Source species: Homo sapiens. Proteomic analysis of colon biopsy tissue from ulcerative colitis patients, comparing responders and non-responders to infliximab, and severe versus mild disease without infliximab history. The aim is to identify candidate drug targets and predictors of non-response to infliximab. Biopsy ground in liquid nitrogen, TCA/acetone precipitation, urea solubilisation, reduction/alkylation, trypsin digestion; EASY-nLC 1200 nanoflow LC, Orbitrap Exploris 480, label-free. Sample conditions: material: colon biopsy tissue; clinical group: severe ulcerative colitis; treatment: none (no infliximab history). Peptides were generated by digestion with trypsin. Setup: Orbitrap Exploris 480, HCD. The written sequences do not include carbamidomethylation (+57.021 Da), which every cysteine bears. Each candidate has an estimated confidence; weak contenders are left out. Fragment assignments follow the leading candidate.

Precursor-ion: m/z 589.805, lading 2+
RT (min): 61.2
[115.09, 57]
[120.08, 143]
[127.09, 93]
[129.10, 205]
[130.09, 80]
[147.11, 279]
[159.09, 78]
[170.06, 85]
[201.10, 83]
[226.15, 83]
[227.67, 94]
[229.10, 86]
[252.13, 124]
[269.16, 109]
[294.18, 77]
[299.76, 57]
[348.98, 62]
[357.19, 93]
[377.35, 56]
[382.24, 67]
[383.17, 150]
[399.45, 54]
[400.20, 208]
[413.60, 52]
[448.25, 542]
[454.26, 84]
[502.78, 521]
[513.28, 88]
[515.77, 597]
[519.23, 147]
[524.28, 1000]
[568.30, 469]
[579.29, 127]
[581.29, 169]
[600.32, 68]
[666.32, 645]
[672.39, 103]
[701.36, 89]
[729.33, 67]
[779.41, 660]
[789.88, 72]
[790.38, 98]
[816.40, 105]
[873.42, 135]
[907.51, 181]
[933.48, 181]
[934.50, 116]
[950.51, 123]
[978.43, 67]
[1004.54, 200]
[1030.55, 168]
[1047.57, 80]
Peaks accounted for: 147.11 [y1], 294.18 [y2], 448.25 [y4], 579.29 [y5], 666.32 [y6], 779.41 [y7], 950.51 [y8], 1047.57 [y9], 524.28 [y9++], 229.10 [b2], 400.20 [b3], 513.28 [b4], 600.32 [b5], 129.10 [y1-H2O], 130.09 [y1-NH3], 933.48 [y8-NH3], 1030.55 [y9-NH3], 515.77 [y9-NH3++], 383.17 [b3-NH3], 201.10 [a2], 581.29 [prec-NH3++], 269.16 [int(PK(+43.01))], 382.24 [int(PK(+43.01)I)], 120.08 [imm. F]
First choice: MPK(+43.01)ISMPGFK
How sure: fairly confident, 85%
PTMs: carbamylation on K3
Molecular formula: C53H87N13O13S2
Explained intensity: 63%
Backbone bonds with an ion: 8 of 9
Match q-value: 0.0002
Organism: Homo sapiens
Measured neutral mass: 1177.595 Da